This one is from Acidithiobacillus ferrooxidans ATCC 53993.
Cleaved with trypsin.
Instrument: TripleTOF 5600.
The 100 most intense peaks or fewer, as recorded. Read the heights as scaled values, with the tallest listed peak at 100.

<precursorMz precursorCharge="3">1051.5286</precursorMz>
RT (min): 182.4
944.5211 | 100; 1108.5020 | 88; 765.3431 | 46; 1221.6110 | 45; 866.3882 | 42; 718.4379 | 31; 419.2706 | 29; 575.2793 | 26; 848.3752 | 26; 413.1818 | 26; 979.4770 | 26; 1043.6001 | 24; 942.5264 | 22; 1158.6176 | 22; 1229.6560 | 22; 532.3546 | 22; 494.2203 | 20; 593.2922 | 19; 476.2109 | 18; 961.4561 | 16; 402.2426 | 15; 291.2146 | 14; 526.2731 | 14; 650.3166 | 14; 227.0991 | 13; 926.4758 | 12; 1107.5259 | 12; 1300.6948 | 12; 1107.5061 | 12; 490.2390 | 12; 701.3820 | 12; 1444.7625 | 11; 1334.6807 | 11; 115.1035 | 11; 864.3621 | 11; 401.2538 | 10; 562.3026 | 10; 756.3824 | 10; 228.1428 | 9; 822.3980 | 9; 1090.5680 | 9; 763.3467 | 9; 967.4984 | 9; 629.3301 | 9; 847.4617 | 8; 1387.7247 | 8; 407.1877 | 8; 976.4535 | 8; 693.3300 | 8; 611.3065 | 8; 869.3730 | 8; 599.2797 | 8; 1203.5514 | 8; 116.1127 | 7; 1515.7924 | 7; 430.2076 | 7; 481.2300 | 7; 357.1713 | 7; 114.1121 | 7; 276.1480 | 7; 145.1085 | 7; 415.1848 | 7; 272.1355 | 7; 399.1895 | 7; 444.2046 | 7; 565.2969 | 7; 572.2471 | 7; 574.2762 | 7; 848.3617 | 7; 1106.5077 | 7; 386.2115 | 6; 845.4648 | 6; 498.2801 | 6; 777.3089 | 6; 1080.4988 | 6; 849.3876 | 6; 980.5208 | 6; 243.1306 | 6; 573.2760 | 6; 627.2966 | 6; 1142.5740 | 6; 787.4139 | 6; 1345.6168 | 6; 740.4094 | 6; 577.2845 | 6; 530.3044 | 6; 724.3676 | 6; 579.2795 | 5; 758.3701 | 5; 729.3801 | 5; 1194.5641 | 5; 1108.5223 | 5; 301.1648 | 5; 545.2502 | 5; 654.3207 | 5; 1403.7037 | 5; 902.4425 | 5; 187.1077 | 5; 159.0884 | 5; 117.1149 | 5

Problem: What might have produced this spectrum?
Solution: [iTRAQ4plex]-MMSVGDTLELLSTDAGSAADVPEWIQK[iTRAQ4plex] (99%)

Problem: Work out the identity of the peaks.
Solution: 114.1121 = reporter ion | 115.1035 = reporter ion | 116.1127 = reporter ion | 117.1149 = reporter ion | 145.1085 = cleaved tag | 187.1077 = int SV | 276.1480 = b1 | 291.2146 = y1 | 402.2426 = y2-NH3 | 407.1877 = b2 | 413.1818 = int PEW | 419.2706 = y2 | 476.2109 = b3-H2O | 494.2203 = b3 | 532.3546 = y3 | 565.2969 = a4 | 575.2793 = b4-H2O | 593.2922 = b4 | 650.3166 = b5 | 654.3207 = int PEWIQ | 718.4379 = y4 | 765.3431 = b6 | 848.3752 = b7-H2O | 866.3882 = b7 | 944.5211 = y6 | 961.4561 = b8-H2O | 979.4770 = b8 | 1043.6001 = y7 | 1108.5020 = b9 | 1158.6176 = y8 | 1221.6110 = b10 | 1229.6560 = y9 | 1300.6948 = y10 | 1334.6807 = b11 | 1387.7247 = y11 | 1403.7037 = b12-H2O | 1444.7625 = y12 | 1515.7924 = y13

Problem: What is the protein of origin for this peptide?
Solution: Sulfurtransferase TusA family protein (DN052_09345, A0A2W1KF26), residues 26 to 52.

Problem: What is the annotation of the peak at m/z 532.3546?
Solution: What appears at m/z 532.3546 is y3, namely the last 3 residues (IQK), charge 1+.

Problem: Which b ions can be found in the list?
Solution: b1, b2, b3, b4, b5, b6, b7, b8, b9, b10 and b11.

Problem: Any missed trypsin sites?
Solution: No missed cleavages.